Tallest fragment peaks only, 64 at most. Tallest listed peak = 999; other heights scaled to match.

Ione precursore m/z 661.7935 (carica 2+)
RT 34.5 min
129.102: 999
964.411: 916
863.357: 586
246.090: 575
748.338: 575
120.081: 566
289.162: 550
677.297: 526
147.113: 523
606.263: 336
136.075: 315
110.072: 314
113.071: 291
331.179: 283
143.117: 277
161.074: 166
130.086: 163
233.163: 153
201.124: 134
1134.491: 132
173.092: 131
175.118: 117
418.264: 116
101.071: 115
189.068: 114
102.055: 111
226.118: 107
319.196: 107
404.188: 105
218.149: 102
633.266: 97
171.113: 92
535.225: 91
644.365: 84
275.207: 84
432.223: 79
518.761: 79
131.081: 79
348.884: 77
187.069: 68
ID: GMGLTDAAAMN(+0.98)GGR
Confidence in the match: high, 99%
Modified residues: deamidation on N11; Calculated monoisotopic mass: 1321.5755 Da; Mass error: -2.3 ppm; Matched intensity: 49%; From protein: Hexose transporter 1 (GT1, Q8MUM2); Location: 542-555; Organism: Toxoplasma gondii; Residues the ladder does not order: G1-M2
Ion assignments:
129.102: 999 n/a
964.411: 916 y10
863.357: 586 y9
246.090: 575 b3
748.338: 575 y8
120.081: 566 n/a
289.162: 550 y3
677.297: 526 y7
147.113: 523 n/a
606.263: 336 y6
136.075: 315 n/a
110.072: 314 n/a
113.071: 291 n/a
331.179: 283 n/a
143.117: 277 GL-CO internal
161.074: 166 a2
130.086: 163 n/a
233.163: 153 n/a
201.124: 134 n/a
1134.491: 132 n/a
173.092: 131 n/a
175.118: 117 y1
418.264: 116 n/a
101.071: 115 n/a
189.068: 114 b2
102.055: 111 n/a
226.118: 107 n/a
319.196: 107 n/a
404.188: 105 y4
218.149: 102 n/a
633.266: 97 n/a
171.113: 92 GL internal
535.225: 91 y5
644.365: 84 n/a
275.207: 84 n/a
432.223: 79 n/a
518.761: 79 n/a
131.081: 79 n/a
348.884: 77 n/a
187.069: 68 DA internal

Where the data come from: Derived from Toxoplasma gondii GT1. Enzyme used for proteolysis: trypsin. Note that the instrument was Q Exactive Plus.